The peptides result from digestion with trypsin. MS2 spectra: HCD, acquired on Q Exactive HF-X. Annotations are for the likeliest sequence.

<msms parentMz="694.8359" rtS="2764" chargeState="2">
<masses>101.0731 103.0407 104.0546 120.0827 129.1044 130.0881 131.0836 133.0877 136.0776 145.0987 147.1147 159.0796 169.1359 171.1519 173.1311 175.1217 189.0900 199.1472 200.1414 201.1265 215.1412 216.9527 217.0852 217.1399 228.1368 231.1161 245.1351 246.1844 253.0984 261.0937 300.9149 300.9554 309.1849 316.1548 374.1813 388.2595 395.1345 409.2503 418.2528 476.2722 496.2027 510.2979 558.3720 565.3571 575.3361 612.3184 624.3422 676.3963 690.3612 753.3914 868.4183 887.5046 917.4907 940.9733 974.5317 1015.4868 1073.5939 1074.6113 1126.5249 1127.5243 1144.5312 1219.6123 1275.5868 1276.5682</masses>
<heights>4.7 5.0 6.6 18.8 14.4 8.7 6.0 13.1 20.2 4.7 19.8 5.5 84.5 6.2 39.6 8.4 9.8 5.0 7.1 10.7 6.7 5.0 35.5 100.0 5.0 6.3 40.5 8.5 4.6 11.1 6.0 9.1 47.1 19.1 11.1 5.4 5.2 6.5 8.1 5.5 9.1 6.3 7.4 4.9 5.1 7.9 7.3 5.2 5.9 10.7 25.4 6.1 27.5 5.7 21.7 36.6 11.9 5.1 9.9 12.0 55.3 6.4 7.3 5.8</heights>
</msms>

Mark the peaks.
147.1147 → y1 +K
246.1844 → y2 +V
409.2503 → y3 +Y
510.2979 → y4 +T
624.3422 → y5 +N
753.3914 → y6 +E
868.4183 → y7 +D
1015.4868 → y8 +F
1144.5312 → y9 +E
245.1351 → b2 +LM
374.1813 → b3 +E
129.1044 → y1-H2O
130.0881 → y1-NH3
1126.5249 → y9-H2O
217.1399 → a2
261.0937 → int. ME
104.0546 → imm M
120.0827 → imm F
136.0776 → imm Y
1127.5243 → y9-H2O iso1

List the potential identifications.
LMEFDENTYVK
Certainty: confident

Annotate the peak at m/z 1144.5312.
The annotation at m/z 1144.5312 is y9, which stands for the last 9 residues (EFDENTYVK), charge 1+.